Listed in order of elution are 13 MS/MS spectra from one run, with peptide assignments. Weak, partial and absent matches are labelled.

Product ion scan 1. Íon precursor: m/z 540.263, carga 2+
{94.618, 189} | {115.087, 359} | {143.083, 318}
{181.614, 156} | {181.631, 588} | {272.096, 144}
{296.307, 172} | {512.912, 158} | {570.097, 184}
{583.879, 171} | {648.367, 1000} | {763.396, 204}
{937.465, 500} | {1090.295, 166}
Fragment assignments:
115.087 a2
143.083 b2
648.367 y6
763.396 y7
937.465 y9
Rank 1: AASSDPTTTTK - 0.65

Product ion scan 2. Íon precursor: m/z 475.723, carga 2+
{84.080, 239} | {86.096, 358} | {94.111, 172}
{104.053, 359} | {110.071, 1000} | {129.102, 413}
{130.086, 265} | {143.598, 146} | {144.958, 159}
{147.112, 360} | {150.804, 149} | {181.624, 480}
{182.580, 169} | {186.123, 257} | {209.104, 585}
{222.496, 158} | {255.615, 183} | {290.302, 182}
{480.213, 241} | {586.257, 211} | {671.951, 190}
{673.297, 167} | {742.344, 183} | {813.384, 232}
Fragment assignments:
84.080 K-NH3 immonium
104.053 M immonium
110.071 H immonium
129.102 y1-H2O
130.086 y1-NH3
147.112 y1
209.104 b2
480.213 y4
586.257 b5
673.297 b6
742.344 y6
813.384 y7
Rank 1: HAYVDSMK - 0.99

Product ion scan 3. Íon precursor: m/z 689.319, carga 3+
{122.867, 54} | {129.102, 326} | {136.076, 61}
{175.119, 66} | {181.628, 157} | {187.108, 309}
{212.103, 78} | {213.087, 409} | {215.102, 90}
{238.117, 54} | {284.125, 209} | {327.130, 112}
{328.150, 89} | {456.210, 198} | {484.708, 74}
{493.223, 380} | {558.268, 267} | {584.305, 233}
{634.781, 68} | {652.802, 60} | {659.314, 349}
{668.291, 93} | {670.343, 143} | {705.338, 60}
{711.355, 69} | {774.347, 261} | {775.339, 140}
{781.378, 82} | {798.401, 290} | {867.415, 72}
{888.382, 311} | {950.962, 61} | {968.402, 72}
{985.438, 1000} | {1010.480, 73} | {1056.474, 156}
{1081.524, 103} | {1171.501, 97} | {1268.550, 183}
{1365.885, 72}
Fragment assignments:
136.076 Y immonium
175.119 y1
187.108 a2
212.103 internal PN
213.087 internal PD
215.102 b2
284.125 internal PDA
327.130 internal PND
328.150 internal PTE
456.210 internal PTEQ
484.708 y8-NH3^2
493.223 y8^2
558.268 y4
634.781 y11^2
659.314 y5
668.291 internal PTEQPD
670.343 b6
774.347 y6
781.378 b7-NH3
798.401 b7
888.382 y7
968.402 y8-NH3
985.438 y8
1010.480 b9
1056.474 y9
1081.524 b10
1171.501 y10
1268.550 y11
Rank 1: DVKPTEQPDAPNDTGYYR - 0.99

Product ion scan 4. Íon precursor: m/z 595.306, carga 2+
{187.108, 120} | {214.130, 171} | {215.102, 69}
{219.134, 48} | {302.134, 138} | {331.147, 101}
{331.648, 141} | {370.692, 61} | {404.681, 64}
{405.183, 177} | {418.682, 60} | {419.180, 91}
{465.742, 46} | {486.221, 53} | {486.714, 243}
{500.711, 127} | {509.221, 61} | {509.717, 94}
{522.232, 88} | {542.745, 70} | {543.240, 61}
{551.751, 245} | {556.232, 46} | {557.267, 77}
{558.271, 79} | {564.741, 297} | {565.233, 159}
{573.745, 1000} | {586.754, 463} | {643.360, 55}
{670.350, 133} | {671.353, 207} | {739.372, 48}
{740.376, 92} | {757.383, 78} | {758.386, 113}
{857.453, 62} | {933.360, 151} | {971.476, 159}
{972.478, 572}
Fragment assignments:
219.134 y2
557.267 b5
670.350 b6
739.372 b7-H2O
757.383 b7
971.476 b9
Rank 1: REAEAISVDVT - 0.85

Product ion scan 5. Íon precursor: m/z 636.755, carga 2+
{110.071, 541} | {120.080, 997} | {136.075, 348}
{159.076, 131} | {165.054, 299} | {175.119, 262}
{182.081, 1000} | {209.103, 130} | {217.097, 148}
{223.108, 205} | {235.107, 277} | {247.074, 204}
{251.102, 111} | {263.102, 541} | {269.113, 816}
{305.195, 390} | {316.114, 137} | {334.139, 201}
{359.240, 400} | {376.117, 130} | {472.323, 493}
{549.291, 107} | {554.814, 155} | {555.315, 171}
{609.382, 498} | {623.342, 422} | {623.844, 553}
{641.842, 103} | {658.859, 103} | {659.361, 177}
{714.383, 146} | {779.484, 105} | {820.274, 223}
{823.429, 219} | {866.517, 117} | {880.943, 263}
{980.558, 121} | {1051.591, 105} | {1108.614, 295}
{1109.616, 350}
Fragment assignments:
136.075 Y immonium
182.081 y1
247.074 b2
251.102 y2-H2O
269.113 y2
316.114 internal DEA
376.117 b3
820.274 b8
Rank 1: MDEANDSGLASY - 0.90

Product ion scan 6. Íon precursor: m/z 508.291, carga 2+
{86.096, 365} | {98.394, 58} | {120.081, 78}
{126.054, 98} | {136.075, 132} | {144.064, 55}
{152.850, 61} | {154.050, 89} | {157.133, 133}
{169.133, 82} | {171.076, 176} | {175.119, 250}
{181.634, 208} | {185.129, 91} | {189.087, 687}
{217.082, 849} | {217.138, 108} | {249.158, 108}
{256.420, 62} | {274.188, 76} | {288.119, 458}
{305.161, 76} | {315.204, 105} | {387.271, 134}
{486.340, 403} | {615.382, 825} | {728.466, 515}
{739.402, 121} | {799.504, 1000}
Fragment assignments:
86.096 L/I immonium
157.133 internal AL-CO
175.119 y1
185.129 internal AL
189.087 a2
217.082 b2
274.188 y2
288.119 b3
387.271 y3
486.340 y4
615.382 y5
728.466 y6
799.504 y7
Rank 1: SEALEVIVR - 0.99

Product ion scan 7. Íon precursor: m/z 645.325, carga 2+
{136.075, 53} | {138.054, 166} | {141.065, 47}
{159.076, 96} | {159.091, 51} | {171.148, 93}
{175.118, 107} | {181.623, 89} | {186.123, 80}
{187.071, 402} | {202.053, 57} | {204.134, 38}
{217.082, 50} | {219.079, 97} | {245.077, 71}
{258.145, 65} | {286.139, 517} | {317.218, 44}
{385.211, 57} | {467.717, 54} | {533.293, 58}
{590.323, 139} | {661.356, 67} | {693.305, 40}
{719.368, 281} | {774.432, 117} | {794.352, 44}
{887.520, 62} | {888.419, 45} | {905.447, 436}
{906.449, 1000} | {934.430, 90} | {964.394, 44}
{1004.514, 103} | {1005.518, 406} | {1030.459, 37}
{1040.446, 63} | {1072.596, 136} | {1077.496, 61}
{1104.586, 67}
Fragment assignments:
159.076 a2
159.091 W immonium
175.118 y1
187.071 b2
258.145 a3
286.139 b3
385.211 b4
590.323 y5
719.368 y6
888.419 y7-NH3
905.447 y7
1004.514 y8
Rank 1: GEVVWENSTLR - 0.99

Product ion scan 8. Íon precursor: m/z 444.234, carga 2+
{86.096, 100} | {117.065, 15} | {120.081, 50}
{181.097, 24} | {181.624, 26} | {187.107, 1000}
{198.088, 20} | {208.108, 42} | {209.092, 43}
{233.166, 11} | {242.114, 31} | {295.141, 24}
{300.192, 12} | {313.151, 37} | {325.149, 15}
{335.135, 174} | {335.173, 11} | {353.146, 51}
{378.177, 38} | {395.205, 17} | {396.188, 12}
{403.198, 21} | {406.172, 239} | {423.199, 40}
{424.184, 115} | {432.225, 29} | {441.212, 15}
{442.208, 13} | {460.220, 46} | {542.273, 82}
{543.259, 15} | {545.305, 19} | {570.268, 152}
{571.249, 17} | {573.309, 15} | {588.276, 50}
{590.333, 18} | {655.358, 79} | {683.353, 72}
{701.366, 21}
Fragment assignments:
86.096 L/I immonium
120.081 F immonium
187.107 y2
208.108 b2-H2O
209.092 b2-NH3
242.114 internal PGS
300.192 y3
313.151 internal PGSA
353.146 b4-NH3
423.199 b5-H2O
424.184 b5-NH3
441.212 b5
460.220 internal PGSAF
570.268 b6-H2O
571.249 b6-NH3
588.276 b6
683.353 b7-H2O
701.366 b7
Rank 1: QPGSAFLPA - 0.70

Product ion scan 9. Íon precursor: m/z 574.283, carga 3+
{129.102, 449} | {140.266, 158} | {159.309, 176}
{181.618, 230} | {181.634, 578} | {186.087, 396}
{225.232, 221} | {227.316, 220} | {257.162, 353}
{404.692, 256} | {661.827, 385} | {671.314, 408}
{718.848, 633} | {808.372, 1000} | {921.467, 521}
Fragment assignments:
186.087 b3
404.692 y6^2
661.827 y12^2
671.314 y5
718.848 y13^2
808.372 y6
Rank 1: GAGVNGGSSLIHDFYAR - 0.90

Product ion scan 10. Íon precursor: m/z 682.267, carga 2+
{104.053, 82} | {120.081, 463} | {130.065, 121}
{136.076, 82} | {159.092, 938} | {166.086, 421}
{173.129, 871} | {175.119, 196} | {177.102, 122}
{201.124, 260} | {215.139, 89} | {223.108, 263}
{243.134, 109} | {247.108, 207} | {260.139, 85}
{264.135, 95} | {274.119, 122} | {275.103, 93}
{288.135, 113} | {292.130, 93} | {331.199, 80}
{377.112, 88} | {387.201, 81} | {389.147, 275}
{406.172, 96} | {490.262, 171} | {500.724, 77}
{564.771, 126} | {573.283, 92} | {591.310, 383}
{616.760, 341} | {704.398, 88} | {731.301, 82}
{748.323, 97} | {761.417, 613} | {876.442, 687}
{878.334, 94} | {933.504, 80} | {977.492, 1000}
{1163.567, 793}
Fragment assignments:
104.053 M immonium
120.081 F immonium
136.076 Y immonium
166.086 y1
223.108 y2
264.135 a2
274.119 b2-H2O
275.103 b2-NH3
292.130 b2
377.112 internal DNM[Oxidation]
389.147 b3-NH3
406.172 b3
731.301 b6-NH3
748.323 b6
878.334 b7-NH3
Rank 1: QYNLDNM[Oxidation]MDGF - 0.90; alternatively QYNLDNMM[Oxidation]DGF - 0.10
The peaks do not settle the modification site.

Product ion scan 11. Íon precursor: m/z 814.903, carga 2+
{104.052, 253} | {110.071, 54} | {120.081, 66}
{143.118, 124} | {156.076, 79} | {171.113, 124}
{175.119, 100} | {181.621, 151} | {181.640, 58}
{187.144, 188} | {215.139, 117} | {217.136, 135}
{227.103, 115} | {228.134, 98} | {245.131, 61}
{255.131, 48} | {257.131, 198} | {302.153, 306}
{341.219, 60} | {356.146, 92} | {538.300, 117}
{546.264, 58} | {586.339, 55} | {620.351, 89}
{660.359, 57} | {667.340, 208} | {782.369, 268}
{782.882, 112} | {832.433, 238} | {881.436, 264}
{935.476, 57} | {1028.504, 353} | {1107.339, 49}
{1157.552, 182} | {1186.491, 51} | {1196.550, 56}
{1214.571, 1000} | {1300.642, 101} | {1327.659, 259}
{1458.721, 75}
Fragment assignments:
104.052 M immonium
120.081 F immonium
143.118 a2
171.113 b2
175.119 y1
217.136 internal LM-CO
245.131 internal LM
302.153 b3
538.300 y4
667.340 y5
782.369 y6
881.436 y7
1028.504 y8
1157.552 y9
1196.550 y10-H2O
1214.571 y10
1327.659 y11
Rank 1: GLMLGEFVDEYTVR - 0.99

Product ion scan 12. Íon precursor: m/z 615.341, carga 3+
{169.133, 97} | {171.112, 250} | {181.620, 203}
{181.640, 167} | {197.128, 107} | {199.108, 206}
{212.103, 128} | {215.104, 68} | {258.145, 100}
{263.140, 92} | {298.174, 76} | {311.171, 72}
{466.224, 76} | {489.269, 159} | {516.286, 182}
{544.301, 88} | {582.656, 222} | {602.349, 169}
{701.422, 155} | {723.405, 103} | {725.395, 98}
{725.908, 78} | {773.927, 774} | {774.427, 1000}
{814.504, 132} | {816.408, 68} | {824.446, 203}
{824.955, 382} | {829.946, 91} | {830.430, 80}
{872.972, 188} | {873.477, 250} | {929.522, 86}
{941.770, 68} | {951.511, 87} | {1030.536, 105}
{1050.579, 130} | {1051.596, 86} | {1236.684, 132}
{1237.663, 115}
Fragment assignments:
169.133 a2
197.128 b2
258.145 y2-H2O
298.174 b3
311.171 internal PNV
489.269 y4
516.286 y14^3
602.349 y5
701.422 y6
725.395 y13^2
773.927 y14^2
774.427 y14^2+i
814.504 y7
824.446 y15^2
824.955 y15^2+i
872.972 y16^2
873.477 y16^2+i
951.511 y8
1030.536 b10
1050.579 y9
1236.684 y11
Rank 1: VPTPNVSVVDLVINVEK with a sodium ion in place of a proton (+21.982 Da) (unlocalised) - 0.90

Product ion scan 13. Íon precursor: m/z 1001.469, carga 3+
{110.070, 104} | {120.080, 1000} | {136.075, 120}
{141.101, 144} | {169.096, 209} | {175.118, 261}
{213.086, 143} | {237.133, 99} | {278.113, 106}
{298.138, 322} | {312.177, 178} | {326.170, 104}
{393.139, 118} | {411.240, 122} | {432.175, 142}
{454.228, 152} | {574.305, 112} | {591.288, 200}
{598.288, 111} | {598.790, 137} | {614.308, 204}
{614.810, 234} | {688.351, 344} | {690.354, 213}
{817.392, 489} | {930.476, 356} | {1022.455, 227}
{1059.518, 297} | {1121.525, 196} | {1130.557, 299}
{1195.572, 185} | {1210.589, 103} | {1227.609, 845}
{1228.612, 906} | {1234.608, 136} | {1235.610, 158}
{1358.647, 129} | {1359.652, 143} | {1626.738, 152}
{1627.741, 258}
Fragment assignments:
110.070 H immonium
120.080 F immonium
136.075 Y immonium
141.101 internal PA-CO
169.096 internal PA
175.118 y1
213.086 internal PD
237.133 internal HV
278.113 internal NY
298.138 internal PAE
312.177 y2
326.170 internal PDI
411.240 y3
454.228 internal PDIQ
574.305 y4
591.288 internal PDIQH
614.308 y10^2
614.810 y10^2+i
688.351 y5
690.354 internal PDIQHV
817.392 y6
930.476 y7
1059.518 y8
1130.557 y9
1210.589 y10-NH3
1227.609 y10
1228.612 y10+i
Rank 1: GLDFPDIQHVIN[Deamidated]YDM[Oxidation]PAEIENYVHR - 0.60; alternatively GLDFPDIQ[Deamidated]HVINYDM[Oxidation]PAEIENYVHR - 0.20; alternatively GLDFPDIQHVINYDM[Oxidation]PAEIENYVHR selected as M+1 - 0.05
A deamidated peptide is hard to tell from a heavier isotope of the unmodified one.

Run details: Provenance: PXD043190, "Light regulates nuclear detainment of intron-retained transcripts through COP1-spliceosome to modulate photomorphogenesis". The origin of the sample is Arabidopsis thaliana. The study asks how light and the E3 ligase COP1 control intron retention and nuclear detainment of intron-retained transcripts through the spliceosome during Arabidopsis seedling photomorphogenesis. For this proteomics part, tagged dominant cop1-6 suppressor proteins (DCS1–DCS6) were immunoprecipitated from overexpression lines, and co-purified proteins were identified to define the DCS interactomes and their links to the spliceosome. The sample: genotype: DCS2 overexpression (YFP tag); treatment: immunoprecipitation bait DCS2 (YFP tag). The enzyme used for digestion was trypsin. Mass spectrometer: Orbitrap Fusion. Fragmentation method: HCD.